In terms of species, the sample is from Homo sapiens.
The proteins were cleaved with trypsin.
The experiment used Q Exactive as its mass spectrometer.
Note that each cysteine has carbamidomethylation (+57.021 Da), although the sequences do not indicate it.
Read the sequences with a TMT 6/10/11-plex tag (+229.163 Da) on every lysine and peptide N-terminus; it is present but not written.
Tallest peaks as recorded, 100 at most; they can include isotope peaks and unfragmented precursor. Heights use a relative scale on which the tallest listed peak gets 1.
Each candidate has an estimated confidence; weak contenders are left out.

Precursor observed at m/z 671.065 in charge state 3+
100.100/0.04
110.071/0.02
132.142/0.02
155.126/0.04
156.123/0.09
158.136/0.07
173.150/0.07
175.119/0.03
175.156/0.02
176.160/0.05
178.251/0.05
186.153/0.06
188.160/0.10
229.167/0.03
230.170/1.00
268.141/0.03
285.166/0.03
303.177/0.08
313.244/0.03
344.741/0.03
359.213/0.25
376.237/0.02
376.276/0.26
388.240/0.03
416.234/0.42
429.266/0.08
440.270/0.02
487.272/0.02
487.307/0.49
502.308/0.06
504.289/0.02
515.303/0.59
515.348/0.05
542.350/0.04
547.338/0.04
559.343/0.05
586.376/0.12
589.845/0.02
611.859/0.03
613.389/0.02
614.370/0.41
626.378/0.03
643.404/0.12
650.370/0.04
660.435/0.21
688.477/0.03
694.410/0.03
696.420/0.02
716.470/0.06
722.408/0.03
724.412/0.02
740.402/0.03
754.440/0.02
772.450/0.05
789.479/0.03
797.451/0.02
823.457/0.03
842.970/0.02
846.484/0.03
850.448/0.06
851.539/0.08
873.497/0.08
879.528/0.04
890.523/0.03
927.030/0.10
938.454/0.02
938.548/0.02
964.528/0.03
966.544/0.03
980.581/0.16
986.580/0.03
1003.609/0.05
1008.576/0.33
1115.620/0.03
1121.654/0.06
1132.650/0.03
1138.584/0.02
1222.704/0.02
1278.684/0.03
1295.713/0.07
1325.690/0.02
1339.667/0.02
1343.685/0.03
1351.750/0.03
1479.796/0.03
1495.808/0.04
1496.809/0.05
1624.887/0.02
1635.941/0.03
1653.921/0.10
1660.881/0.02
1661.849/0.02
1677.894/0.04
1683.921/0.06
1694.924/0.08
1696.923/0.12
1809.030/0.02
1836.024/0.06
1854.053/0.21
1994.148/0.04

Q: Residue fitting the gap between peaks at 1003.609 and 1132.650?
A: The gap amounts to 129.041; the matching residue is glutamate (E) at residue mass 129.043.

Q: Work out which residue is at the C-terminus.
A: Lysine, K.

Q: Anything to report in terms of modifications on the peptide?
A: No, nothing to report.

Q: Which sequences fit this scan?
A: EKYEITEQRK (firm)

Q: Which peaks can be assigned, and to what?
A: {"230.170": "cleaved tag", "359.213": "b1+", "376.276": "y1+", "440.270": "b3++", "502.308": "y6++", "515.348": "y2-NH3+", "611.859": "b6++", "643.404": "y3-NH3+", "650.370": "internal KYE", "660.435": "y3+", "688.477": "a2+", "716.470": "b2+", "740.402": "b8++", "772.450": "y4-NH3+", "789.479": "y4+", "851.539": "a3+", "873.497": "y5-NH3+", "879.528": "b3+", "890.523": "y5+", "980.581": "a4+", "986.580": "y6-NH3+", "1003.609": "y6+", "1008.576": "b4+", "1115.620": "y7-NH3+", "1121.654": "b5+", "1132.650": "y7+", "1222.704": "b6+", "1278.684": "y8-NH3+", "1295.713": "y8+", "1351.750": "b7+", "1479.796": "b8+"}

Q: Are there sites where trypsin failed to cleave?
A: 2 left uncut: after K2 and R9.